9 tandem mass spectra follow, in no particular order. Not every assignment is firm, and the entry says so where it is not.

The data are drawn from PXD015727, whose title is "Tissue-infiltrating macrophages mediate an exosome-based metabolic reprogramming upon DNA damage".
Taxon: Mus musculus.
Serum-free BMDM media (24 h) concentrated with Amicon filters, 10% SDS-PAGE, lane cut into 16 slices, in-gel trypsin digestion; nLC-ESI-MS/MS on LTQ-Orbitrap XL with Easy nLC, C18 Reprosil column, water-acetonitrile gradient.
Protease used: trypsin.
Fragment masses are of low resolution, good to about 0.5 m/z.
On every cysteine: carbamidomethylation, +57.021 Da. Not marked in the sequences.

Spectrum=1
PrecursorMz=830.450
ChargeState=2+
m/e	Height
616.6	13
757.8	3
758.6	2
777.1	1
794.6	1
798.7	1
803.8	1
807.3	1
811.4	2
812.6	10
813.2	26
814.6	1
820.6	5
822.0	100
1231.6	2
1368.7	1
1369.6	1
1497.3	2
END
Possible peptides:
  QGQDGLLSVKETEKK: 60%
  something else: 40%
Identified fragments:
ion	m/z
y11 2+	616.6

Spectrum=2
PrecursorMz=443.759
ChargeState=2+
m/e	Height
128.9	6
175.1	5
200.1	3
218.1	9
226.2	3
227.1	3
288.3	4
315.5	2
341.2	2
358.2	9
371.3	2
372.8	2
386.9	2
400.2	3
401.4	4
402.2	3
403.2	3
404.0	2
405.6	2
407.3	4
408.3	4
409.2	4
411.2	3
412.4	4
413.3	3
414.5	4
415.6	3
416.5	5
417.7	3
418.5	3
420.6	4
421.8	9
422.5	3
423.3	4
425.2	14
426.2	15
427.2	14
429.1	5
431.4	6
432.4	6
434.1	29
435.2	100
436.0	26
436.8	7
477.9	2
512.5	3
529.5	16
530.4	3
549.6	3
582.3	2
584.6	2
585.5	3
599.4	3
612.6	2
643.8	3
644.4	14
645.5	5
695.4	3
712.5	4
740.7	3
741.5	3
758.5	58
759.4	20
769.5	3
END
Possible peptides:
  KNDQLLR: 99%
Monoisotopic mass: 885.5032 Da
Identified fragments:
ion	m/z
prec-H2O 2+	435.2
y6	758.5
y6 M+1	759.4
y4	529.5
y5	644.4
b3	358.2
y1	175.1
y5 M+1	645.5
y2	288.3
b6	712.5
y3	401.4
y4 M+1	530.4
b5	599.4
b2-NH3	226.2
y6-NH3	741.5
b6-NH3	695.4
b3-NH3	341.2

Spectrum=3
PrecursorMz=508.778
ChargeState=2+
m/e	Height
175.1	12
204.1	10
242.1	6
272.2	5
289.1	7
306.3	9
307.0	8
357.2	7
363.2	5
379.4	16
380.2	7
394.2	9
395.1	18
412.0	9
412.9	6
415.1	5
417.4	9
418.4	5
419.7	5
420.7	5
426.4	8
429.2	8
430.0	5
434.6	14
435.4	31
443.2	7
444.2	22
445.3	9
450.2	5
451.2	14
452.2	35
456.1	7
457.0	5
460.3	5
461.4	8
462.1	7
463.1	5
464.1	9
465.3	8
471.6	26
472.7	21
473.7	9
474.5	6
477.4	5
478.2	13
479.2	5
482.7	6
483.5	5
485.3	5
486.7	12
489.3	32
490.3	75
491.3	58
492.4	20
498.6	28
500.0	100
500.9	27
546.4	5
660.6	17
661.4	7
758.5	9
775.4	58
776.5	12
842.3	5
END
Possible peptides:
  LKDNEKNR: 99%
Monoisotopic mass: 1015.5411 Da
Identified fragments:
ion	m/z
prec-H2O 2+	500.0
y6	775.4
y7 2+	452.2
y5	660.6
y6 M+1	776.5
y1	175.1
y3	417.4
y6-NH3	758.5
b3	357.2
y2	289.1
y5 M+1	661.4
b2	242.1
y4	546.4
y2-NH3	272.2

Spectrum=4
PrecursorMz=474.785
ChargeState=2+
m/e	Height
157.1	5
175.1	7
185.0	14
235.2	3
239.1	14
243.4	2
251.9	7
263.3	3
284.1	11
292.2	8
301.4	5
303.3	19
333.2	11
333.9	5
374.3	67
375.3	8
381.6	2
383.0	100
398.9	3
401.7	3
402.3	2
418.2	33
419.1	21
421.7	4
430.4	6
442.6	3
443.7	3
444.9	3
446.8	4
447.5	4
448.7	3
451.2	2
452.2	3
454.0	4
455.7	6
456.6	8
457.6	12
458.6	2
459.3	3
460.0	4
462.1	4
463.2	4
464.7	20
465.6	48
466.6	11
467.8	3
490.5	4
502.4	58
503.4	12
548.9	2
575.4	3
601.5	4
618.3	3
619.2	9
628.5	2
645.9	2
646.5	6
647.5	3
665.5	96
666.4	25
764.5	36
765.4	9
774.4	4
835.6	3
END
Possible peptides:
  LAVYKAGAR: 99%
Monoisotopic mass: 947.5553 Da
Identified fragments:
ion	m/z
y7 2+	383.0
y6	665.5
y4	374.3
y5	502.4
prec-H2O 2+	465.6
y7	764.5
y8 2+	418.2
y6 M+1	666.4
y3	303.3
y5 M+1	503.4
y6 2+	333.2
y7 M+1	765.4
y4 M+1	375.3
y1	175.1
b6	646.5
b6 M+1	647.5
b5	575.4
y8	835.6
b6-H2O	628.5

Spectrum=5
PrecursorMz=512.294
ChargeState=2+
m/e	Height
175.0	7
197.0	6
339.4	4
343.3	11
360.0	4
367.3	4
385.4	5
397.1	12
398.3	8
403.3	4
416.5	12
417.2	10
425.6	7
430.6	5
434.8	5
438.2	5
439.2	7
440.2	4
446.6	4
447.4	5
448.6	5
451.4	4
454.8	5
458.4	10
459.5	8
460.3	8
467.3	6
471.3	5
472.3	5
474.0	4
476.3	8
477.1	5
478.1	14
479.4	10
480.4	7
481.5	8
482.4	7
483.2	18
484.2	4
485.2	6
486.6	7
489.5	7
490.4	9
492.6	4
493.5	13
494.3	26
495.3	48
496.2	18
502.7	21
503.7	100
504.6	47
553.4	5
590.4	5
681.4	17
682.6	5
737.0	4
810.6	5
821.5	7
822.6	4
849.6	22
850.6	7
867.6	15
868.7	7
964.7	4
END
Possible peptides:
  RGEKHQLR: 99%
Monoisotopic mass: 1022.5734 Da
Identified fragments:
ion	m/z
prec-H2O 2+	503.7
b7	849.6
y5	681.4
y7	867.6
y3	416.5
b3	343.3
y7 M+1	868.7
b2-NH3	197.0
b4	471.3
y4	553.4
y6	810.6
b5-H2O	590.4

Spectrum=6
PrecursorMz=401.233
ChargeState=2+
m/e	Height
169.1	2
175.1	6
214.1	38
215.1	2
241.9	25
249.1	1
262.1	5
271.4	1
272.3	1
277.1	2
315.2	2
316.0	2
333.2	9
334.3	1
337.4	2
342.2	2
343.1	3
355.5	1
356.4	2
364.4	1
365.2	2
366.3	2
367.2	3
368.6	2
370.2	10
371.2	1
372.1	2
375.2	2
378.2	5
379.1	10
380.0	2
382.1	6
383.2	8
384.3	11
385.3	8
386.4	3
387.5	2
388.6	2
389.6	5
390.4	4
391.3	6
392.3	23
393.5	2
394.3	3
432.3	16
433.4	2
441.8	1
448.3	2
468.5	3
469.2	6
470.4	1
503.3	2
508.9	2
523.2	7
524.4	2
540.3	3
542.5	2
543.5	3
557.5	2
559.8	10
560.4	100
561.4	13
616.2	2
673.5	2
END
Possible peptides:
  QILNASR: 95%
Monoisotopic mass: 800.4505 Da
Identified fragments:
ion	m/z
y5	560.4
a2	214.1
b2	241.9
prec-H2O 2+	392.3
y5 M+1	561.4
y3	333.2
b5-NH3	523.2
y1	175.1
b4	469.2
y2	262.1
b5	540.3
b4 M+1	470.4

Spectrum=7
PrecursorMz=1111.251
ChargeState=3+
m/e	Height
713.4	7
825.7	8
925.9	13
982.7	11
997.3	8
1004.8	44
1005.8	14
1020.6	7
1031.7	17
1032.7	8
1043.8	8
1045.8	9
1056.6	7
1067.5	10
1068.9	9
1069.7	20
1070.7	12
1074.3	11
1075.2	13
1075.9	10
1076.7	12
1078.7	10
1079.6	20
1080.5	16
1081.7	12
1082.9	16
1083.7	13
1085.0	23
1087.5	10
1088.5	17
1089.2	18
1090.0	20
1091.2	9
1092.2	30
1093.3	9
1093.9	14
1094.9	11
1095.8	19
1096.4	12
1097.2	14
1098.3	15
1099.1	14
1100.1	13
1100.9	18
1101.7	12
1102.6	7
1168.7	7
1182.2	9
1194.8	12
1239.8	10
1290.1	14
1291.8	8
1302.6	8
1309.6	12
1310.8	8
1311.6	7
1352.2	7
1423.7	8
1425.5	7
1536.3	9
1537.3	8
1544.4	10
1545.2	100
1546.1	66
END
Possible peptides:
  GLAPEVADRIGDYVQQHGGVSLVEQLLQDPK: 90%
Monoisotopic mass: 3330.7208 Da
Identified fragments:
ion	m/z
b29 2+	1545.2
y30 3+	1092.2
y9 or y19 2+	1069.7
b11	1079.6
b11 M+1	1080.5
y23 2+	1290.1
b12	1194.8
b19 2+	982.7
b21 2+	1075.9

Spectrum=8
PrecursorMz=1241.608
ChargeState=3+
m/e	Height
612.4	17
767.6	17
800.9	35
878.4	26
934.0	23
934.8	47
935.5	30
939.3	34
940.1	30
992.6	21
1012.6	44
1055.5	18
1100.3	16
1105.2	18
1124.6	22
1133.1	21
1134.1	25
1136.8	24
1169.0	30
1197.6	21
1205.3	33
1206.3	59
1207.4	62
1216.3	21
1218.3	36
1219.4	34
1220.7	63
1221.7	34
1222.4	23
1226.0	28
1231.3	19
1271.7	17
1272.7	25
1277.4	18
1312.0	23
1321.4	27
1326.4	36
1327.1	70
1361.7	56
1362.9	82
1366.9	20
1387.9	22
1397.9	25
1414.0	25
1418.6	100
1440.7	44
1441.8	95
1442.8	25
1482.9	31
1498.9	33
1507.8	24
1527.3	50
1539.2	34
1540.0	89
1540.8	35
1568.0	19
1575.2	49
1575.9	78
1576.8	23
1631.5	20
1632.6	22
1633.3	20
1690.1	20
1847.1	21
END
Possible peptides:
  AFAGDIANQLATDAVQIFGGYGFNTEYPVEKLM(ox)R: 90%
Monoisotopic mass: 3721.8086 Da
Identified fragments:
ion	m/z
y25 2+ or b27 2+	1418.6
y24 2+	1361.7
y28 2+	1575.2
b15-H2O	1440.7
y17 2+	1012.6
y23 2+	1326.4
y21 2+	1218.3
y27 2+	1539.2
y32 3+	1169.0
y19 2+	1133.1
b18	1847.1
y29 2+	1631.5
b11-NH3	1055.5
b13-NH3	1271.7

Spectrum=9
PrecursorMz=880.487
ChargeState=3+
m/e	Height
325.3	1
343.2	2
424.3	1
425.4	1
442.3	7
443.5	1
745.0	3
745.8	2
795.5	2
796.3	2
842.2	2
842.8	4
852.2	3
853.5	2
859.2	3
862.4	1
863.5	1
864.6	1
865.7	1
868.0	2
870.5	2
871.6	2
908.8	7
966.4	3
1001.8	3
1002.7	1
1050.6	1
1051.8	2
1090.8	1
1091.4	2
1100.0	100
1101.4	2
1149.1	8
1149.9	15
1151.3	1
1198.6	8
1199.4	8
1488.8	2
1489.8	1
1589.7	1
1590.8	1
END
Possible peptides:
  DKVVPVADIITPNQFEAELLSGRK: 90%
Monoisotopic mass: 2638.4330 Da
Identified fragments:
ion	m/z
y20 2+	1100.0
y22 2+	1198.6
y21 2+	1149.1
y16 2+	908.8
b4	442.3
y15 2+	852.2
y18 2+	1001.8
y17 2+	966.4
y13 2+	745.0
y14 2+	795.5
y13	1488.8
y13 M+1	1489.8
b4 M+1	443.5